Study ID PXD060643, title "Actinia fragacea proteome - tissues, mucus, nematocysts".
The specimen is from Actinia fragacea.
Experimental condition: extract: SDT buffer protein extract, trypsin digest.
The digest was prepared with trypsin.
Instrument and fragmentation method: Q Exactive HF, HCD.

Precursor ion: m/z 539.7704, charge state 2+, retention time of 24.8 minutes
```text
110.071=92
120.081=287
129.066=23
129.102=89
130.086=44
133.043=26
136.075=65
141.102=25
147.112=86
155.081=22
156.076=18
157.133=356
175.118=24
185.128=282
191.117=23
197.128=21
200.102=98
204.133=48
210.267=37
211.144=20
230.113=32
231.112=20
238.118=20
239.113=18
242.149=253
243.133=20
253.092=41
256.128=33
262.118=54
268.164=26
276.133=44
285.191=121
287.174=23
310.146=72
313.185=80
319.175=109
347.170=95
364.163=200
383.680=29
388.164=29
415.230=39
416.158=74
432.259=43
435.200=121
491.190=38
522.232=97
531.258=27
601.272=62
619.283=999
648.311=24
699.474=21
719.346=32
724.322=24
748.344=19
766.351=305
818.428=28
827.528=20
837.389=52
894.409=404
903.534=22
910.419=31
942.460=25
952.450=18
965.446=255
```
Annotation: 120.081: imm(F), 129.066: internal-AG, 129.102: y1-H2O, 130.086: y1-NH3, 133.043: imm(C(cam)), 147.112: y1, 157.133: a2, 185.128: b2, 200.102: internal-AGA, 204.133: y2, 238.118: internal-PSA-H2O, 242.149: b3, 256.128: internal-PSA, 276.133: internal-GAF, 285.191: a4, 310.146: y6^2+, 313.185: b4, 347.170: internal-AGAF, 364.163: y3, 383.680: y7^2+, 416.158: internal-PSAC[+57.0215], 435.200: y4, 522.232: y5, 531.258: precursor-NH3^2+, 601.272: y6-H2O, 619.283: y6, 748.344: y7-H2O, 766.351: y7, 837.389: y8, 894.409: y9, 965.446: y10
Sequences that fit:
1) IAGAFPSAC[+57.0215]GK 99%
PTMs: carbamidomethylation on C9
Molecular formula: C47H75N13O14S
Mass error: -1.4 ppm
Matched intensity: 81%
Bond coverage: 10 of 10
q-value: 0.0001
Neutral mass: 1077.526 Da
Order taken from the database: none